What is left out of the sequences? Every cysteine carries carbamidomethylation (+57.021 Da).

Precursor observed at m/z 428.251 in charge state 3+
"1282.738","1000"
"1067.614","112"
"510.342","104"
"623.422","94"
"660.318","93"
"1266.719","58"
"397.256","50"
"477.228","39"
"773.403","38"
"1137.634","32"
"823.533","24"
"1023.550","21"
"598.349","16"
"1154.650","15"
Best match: SKDEK[Lactyl]ILHIK - 90%
PTMs: lactylation on K5
Chemical formula: C57H99N15O18
Bond coverage: 7 of 9
Taxon: Mus musculus
Observed mass: 1281.731 Da
Order not fixed by the main ion series: D3-E4, I9-K10
Interpreted peaks:
* 397.26 = y3
* 510.34 = y4
* 598.35 = y9^2
* 623.42 = y5
* 660.32 = b5
* 773.40 = b6
* 823.53 = y6
* 1023.55 = b8
* 1067.61 = y8
* 1282.74 = p

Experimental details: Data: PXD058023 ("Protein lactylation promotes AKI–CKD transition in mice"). Origin (species): Mus musculus. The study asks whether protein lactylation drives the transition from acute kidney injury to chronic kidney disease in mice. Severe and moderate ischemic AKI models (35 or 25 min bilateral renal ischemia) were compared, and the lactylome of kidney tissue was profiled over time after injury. Recorded for this sample: material: kidney. Proteins were subjected to digestion with trypsin. MS instrument: timsTOF Pro. The software merged each recognised isotope cluster into one peak at charge 1.